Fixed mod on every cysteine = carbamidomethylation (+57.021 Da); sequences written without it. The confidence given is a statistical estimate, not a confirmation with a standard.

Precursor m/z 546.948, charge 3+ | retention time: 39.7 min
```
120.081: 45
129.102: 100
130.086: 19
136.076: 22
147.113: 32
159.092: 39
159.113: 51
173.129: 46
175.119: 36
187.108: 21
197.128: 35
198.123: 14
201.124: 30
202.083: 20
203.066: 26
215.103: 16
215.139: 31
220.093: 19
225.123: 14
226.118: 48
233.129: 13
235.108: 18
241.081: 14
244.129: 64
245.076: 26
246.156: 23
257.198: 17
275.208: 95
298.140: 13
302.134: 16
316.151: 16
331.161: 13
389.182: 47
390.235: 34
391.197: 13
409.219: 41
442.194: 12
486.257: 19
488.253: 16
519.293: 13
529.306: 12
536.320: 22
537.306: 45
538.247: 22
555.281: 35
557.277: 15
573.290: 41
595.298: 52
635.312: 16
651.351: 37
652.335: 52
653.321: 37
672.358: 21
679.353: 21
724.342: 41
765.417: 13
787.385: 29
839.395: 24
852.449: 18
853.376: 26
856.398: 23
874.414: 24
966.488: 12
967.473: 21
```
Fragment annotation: 147.113 y1 +K, 275.208 y2 +K, 390.235 y3 +N(deam), 537.306 y4 +F, 652.335 y5 +D, 765.417 y6 +L, 852.449 y7 +S, 967.473 y8 +D, 244.129 b2 +KD, 486.257 b4 +EI, 573.290 b5 +S, 672.358 b6 +V, 787.385 b7 +D, 874.414 b8 +S, 129.102 y1-18, 130.086 y1-17, 257.198 y2-18, 187.108 y3-17(2+), 519.293 y4-18, 635.312 y5-17, 226.118 b2-18, 555.281 b5-18, 298.140 internal DSL-18, 302.134 internal SVD, 316.151 internal DSL, 391.197 internal FN(deam)K, 120.081 immonium F
What it could be: {"KDEISVDSLDFN(deam)KK": "90%"}
Chemical formula: C71H115N17O27
Matched intensity: 48%
Backbone bonds with an ion: 11 of 13

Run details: Sample source (organism): Homo sapiens. Protease for the digest: trypsin. Note that fragmentation was by HCD.